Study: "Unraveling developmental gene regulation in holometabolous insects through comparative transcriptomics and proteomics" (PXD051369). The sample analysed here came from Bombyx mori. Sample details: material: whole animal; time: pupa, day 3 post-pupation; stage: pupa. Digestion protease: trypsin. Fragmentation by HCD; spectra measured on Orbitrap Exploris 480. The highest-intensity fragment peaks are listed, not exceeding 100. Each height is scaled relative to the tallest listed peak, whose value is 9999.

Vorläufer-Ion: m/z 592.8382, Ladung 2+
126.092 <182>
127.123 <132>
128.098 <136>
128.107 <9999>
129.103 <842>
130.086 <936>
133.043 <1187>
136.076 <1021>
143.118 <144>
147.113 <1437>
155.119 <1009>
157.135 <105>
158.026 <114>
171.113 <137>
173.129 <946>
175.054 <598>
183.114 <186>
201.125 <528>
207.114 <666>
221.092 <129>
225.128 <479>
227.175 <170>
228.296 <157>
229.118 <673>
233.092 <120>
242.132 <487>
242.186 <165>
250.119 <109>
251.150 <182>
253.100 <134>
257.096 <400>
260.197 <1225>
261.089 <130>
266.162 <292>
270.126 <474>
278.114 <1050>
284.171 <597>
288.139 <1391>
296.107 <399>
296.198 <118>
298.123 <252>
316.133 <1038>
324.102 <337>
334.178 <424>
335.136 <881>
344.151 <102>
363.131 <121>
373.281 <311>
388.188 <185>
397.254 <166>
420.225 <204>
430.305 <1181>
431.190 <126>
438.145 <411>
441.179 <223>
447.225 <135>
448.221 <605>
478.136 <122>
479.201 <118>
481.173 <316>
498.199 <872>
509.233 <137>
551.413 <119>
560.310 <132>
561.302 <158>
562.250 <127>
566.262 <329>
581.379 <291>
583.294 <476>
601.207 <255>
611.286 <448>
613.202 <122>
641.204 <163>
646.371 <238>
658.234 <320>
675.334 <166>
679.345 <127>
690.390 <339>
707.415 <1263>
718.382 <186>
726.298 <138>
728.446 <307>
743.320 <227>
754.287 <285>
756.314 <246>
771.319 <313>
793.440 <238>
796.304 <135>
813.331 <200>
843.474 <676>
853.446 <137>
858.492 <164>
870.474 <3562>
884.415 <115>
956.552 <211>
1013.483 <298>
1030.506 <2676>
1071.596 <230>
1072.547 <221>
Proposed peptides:
1. LDIDFAIIHK: highly likely, 90%
Modifications: none
Error: +1.5 ppm
Bond coverage: 9 of 9
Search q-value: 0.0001
Observed mass: 1183.662 Da
Order not fixed by the main ion series: none
Fragment annotation:
mz,ion
129.103,y1-H2O
130.086,y1-NH3
147.113,y1
201.125,a2
229.118,b2
266.162,y2-H2O
284.171,y2
397.254,y3
581.379,y5
675.334,b6
728.446,y6
843.474,y7
956.552,y8
1071.596,y9